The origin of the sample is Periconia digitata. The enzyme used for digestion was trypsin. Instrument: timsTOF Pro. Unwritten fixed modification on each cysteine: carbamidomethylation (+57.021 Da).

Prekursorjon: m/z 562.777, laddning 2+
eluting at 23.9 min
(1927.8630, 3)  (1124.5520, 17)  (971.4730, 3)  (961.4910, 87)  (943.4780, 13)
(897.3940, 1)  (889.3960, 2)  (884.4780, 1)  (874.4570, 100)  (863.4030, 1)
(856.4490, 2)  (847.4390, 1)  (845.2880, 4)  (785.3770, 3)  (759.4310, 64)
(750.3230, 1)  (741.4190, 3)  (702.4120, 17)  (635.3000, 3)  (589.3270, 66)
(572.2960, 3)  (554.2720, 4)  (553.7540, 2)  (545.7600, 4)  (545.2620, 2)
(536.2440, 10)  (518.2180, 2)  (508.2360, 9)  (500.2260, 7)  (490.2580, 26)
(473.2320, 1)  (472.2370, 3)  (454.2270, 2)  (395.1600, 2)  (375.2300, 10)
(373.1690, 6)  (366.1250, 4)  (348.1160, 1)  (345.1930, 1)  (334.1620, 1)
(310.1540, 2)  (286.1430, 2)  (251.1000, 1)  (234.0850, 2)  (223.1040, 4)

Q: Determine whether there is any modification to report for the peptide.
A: No.

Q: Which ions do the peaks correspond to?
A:
y3	375.2300
y4	490.2580
y5	589.3270
y6	702.4120
y7	759.4310
y8	874.4570
y9	961.4910
b2	251.1000
b3	366.1250
b6	635.3000
b7	750.3230
b8	863.4030
y4-NH3	473.2320
y5-NH3	572.2960
y7-H2O	741.4190
y8-H2O	856.4490
y9-H2O	943.4780
y9-H2O²⁺	472.2370
b3-H2O	348.1160
b5-H2O	518.2180
a2	223.1040
precursor-NH3²⁺	554.2720
precursor	1124.5520
int SDGL	373.1690

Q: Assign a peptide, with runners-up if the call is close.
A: YSDGLVDISR (99%)